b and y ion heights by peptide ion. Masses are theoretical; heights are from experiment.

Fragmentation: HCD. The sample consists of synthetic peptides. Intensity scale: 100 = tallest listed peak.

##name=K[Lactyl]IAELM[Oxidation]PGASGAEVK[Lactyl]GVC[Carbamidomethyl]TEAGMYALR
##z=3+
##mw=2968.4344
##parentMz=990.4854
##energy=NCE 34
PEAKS
175.119 [90.3] y1
314.207 [35.5] b2
359.240 [21.1] y3
385.245 [21.3] b3
514.287 [17.0] b4
710.365 [40.6] y6
781.403 [39.2] y7
910.445 [36.0] y8
1011.493 [41.9] y9
1327.613 [20.3] y12
1343.651 [100.0] b13

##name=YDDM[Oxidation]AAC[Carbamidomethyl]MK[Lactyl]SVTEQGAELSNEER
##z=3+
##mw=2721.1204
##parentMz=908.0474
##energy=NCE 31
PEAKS
175.119 [42.9] y1
279.098 [3.3] b2
304.162 [36.5] y2
317.643 [1.3] y5^2
374.185 [4.9] y6^2
394.124 [10.2] b3
433.204 [8.4] y3
474.225 [0.9] y8^2
541.160 [8.9] b4
547.247 [28.0] y4
566.765 [4.6] y10^2
612.197 [11.4] b5
634.279 [80.4] y5
683.234 [20.3] b6
747.363 [48.7] y6
876.406 [35.4] y7
947.443 [35.1] y8
1004.464 [100.0] y9
1132.523 [46.7] y10
1209.990 [0.6] b21^2
1261.566 [16.9] y11
1362.613 [29.0] y12
1461.682 [3.4] y13
1548.714 [5.3] y14

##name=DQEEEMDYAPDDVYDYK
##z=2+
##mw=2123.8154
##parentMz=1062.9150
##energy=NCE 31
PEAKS
147.113 [18.2] y1
244.093 [53.7] b2
310.176 [20.3] y2
373.135 [33.2] b3
425.203 [16.3] y3
502.178 [21.7] b4
588.266 [29.4] y4
631.221 [9.5] b5
687.335 [13.9] y5
762.261 [3.0] b6
802.362 [10.2] y6
812.330 [1.1] y13^2
877.288 [6.9] b7
917.389 [4.3] y7
941.372 [1.4] y15^2
1014.441 [100.0] y8
1040.351 [0.9] b8
1085.479 [37.6] y9
1111.388 [4.6] b9
1248.542 [16.9] y10
1363.569 [24.6] y11
1494.609 [12.5] y12
1623.652 [5.3] y13
1752.695 [2.1] y14
1815.654 [2.0] b15

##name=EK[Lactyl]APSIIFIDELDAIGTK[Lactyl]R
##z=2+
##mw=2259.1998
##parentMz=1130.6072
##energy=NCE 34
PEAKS
175.119 [22.6] y1
330.166 [52.2] b2
375.235 [7.7] y2
401.203 [50.5] b3
476.283 [4.6] y3
533.304 [47.8] y4
585.288 [3.2] b5
646.388 [13.5] y5
698.372 [5.2] b6
717.425 [93.7] y6
811.456 [4.2] b7
832.452 [25.6] y7
930.509 [1.6] y16^2
945.536 [21.8] y8
1074.579 [50.4] y9
1189.606 [73.8] y10
1302.690 [56.4] y11
1449.758 [100.0] y12
1562.842 [65.4] y13
1675.927 [10.3] y14
1762.958 [7.3] y15
1860.011 [35.8] y16
1931.048 [6.8] y17

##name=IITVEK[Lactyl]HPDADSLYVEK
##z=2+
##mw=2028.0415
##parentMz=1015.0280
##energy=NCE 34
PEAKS
147.113 [59.0] y1
227.175 [47.0] b2
276.155 [51.7] y2
328.223 [46.0] b3
375.224 [33.0] y3
538.287 [28.8] y4
556.334 [12.0] b5
637.307 [16.0] y11^2
689.846 [13.1] b12^2
756.450 [16.1] b6
893.509 [32.9] b7
1136.547 [100.0] y10
1273.606 [26.7] y11
1291.653 [12.6] b11
1378.685 [13.7] b12
1473.722 [25.7] y12
1602.765 [9.7] y13
1654.832 [12.6] b14

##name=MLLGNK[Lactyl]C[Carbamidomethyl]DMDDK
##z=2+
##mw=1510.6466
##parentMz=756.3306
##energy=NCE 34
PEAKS
147.113 [25.7] y1
245.132 [100.0] b2
262.140 [44.1] y2
358.216 [10.6] b3
377.167 [19.7] y3
508.207 [26.8] y4
577.726 [3.8] y9^2
623.234 [30.5] y5
1154.445 [24.5] y9

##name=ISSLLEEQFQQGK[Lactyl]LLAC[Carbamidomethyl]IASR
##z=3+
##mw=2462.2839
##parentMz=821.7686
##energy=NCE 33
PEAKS
175.119 [99.5] y1
201.123 [45.1] b2
262.151 [98.6] y2
288.155 [93.9] b3
333.188 [100.0] y3
401.239 [67.2] b4
446.272 [64.2] y4
514.324 [22.7] b5
643.366 [16.0] b6
772.409 [36.0] b7
837.441 [18.2] b14^2
900.467 [46.1] b8
910.970 [16.7] y15^2
1047.536 [35.3] b9
1160.646 [87.7] y10
1175.594 [22.8] b10
1303.653 [36.1] b11
1360.674 [42.6] b12

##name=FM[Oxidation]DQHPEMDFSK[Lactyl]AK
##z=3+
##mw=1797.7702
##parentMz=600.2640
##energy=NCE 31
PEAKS
147.113 [60.3] y1
218.150 [35.9] y2
295.111 [18.8] b2
326.687 [5.1] y5^2
338.131 [7.6] b5^2
410.138 [16.1] b3
418.266 [29.6] y3
449.721 [2.1] y7^2
451.179 [4.3] b7^2
505.298 [35.0] y4
538.197 [13.8] b4
562.768 [80.4] y9^2
631.298 [49.0] y10^2
652.366 [52.1] y5
675.255 [24.5] b5
691.263 [3.1] b11^2
695.327 [8.9] y11^2
752.840 [42.6] y12^2
767.393 [44.8] y6
826.358 [66.0] y13^2
898.434 [72.8] y7
901.351 [7.8] b7
1027.476 [11.7] y8
1124.529 [100.0] y9
1147.418 [1.2] b9
1261.588 [10.2] y10
1381.519 [3.7] b11

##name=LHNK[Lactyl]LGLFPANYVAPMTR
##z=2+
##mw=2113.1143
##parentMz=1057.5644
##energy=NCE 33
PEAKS
175.119 [11.3] y1
251.150 [65.6] b2
365.193 [27.8] b3
504.260 [31.0] y4
565.309 [42.0] b4
575.297 [18.3] y5
674.365 [7.7] y6
678.393 [18.4] b5
735.415 [14.2] b6
837.429 [6.9] y7
848.499 [15.5] b7
951.472 [6.0] y8
995.567 [13.8] b8
1001.022 [5.4] y17^2
1022.509 [5.1] y9
1119.562 [100.0] y10
1266.630 [46.7] y11
1379.714 [14.7] y12
1436.735 [80.0] y13
1539.832 [2.3] b13
1549.820 [32.0] y14
1749.936 [13.6] y15
1863.979 [19.3] y16

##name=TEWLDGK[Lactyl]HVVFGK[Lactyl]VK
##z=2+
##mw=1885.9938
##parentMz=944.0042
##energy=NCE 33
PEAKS
147.113 [66.4] y1
231.098 [81.4] b2
246.181 [48.7] y2
417.177 [66.3] b3
446.297 [15.0] y3
503.319 [76.4] y4
530.261 [13.4] b4
621.864 [17.8] y10^2
650.387 [97.4] y5
679.377 [14.2] y11^2
702.309 [15.6] b6
735.919 [20.8] y12^2
749.456 [94.4] y6
828.959 [35.0] y13^2
848.524 [57.2] y7
985.583 [100.0] y8
1039.484 [42.4] b8
1138.553 [42.2] b9
1185.699 [17.3] y9
1237.621 [35.4] b10
1242.720 [54.5] y10
1357.747 [58.2] y11
1384.690 [11.5] b11
1470.832 [33.5] y12
1641.827 [14.0] b13
1656.911 [9.8] y13

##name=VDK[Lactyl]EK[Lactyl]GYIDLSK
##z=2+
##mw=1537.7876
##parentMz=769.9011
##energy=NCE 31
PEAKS
147.113 [37.6] y1
215.103 [10.7] b2
234.145 [80.3] y2
347.229 [35.2] y3
415.219 [67.2] b3
462.256 [60.7] y4
544.261 [19.4] b4
575.340 [35.3] y5
653.332 [2.6] b10^2
662.853 [21.9] y10^2
696.848 [0.9] b11^2
738.403 [15.6] y6
744.377 [9.2] b5
795.425 [100.0] y7
801.399 [2.1] b6
964.462 [3.8] b7
995.541 [76.9] y8
1077.546 [0.8] b8
1124.583 [46.9] y9
1192.573 [0.8] b9
1305.657 [1.2] b10
1324.699 [9.7] y10
1439.726 [4.4] y11

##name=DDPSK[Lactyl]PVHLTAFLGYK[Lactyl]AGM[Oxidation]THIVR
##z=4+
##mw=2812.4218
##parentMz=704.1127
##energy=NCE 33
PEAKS
175.119 [31.8] y1
231.061 [36.5] b2
258.143 [2.4] y6^3
262.669 [6.6] y4^2
274.187 [27.3] y2
313.193 [3.3] y5^2
328.114 [4.0] b3
386.710 [4.5] y6^2
387.271 [21.1] y3
415.221 [14.6] y7^2
450.740 [18.3] y8^2
524.330 [19.4] y4
550.798 [29.8] y9^2
551.292 [18.9] y14^3
615.262 [3.5] b5
625.378 [21.6] y5
632.329 [18.3] y10^2
660.840 [36.8] y11^2
662.339 [6.7] b17^3
668.356 [4.6] y17^3
717.382 [18.5] y12^2
733.730 [6.2] y19^3
772.413 [7.8] y6
790.916 [12.9] y13^2
800.435 [6.8] y20^3
826.435 [5.8] y14^2
829.435 [62.9] y7
829.446 [62.9] y21^3
861.797 [4.1] y22^3
876.959 [10.8] y15^2
900.472 [100.0] y8
933.501 [7.8] y16^2
1002.030 [5.4] y17^2
1100.091 [6.1] y19^2
1100.588 [46.5] y9
1263.651 [9.9] y10
1320.673 [28.1] y11
1433.757 [6.3] y12